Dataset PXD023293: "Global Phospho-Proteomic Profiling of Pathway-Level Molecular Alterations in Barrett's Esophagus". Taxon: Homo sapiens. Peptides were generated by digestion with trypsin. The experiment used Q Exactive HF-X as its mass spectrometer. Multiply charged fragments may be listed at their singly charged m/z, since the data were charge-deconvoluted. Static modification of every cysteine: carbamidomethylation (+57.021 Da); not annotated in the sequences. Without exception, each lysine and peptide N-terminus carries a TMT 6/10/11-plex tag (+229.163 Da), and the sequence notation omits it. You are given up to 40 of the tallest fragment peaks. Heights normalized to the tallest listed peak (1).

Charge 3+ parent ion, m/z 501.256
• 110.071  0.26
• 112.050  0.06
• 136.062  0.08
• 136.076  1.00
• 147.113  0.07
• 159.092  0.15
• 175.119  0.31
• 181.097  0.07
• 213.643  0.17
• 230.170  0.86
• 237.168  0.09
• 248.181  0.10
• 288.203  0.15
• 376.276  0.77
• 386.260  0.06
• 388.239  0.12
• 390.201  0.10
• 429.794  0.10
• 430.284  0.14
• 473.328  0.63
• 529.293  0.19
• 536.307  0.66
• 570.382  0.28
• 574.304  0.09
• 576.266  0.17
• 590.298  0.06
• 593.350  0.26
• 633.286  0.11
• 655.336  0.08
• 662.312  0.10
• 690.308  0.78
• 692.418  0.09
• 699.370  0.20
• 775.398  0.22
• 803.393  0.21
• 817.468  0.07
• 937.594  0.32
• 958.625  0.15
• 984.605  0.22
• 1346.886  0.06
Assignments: 376.276 -> y1 +K; 536.307 -> y2 +C; 699.370 -> y3 +Y; 390.201 -> b1 +C; 576.266 -> b3 +AD; 633.286 -> b4 +G; 690.308 -> b5 +G; 803.393 -> b6 +L; 662.312 -> a5; 775.398 -> a6; 136.076 -> Imm-Y; 230.170 -> whole tag
Leading candidate: CADGGLYCK, very high, 99%
Chemical formula: C58[13C]8H106N14[15N]2O19S2 | Bond coverage: 7 of 8 | Protein: 1,4-alpha-glucan-branching enzyme (GBE1, Q04446) | Residues: 81-89 | Organism: Homo sapiens | Precursor neutral mass: 1500.746 Da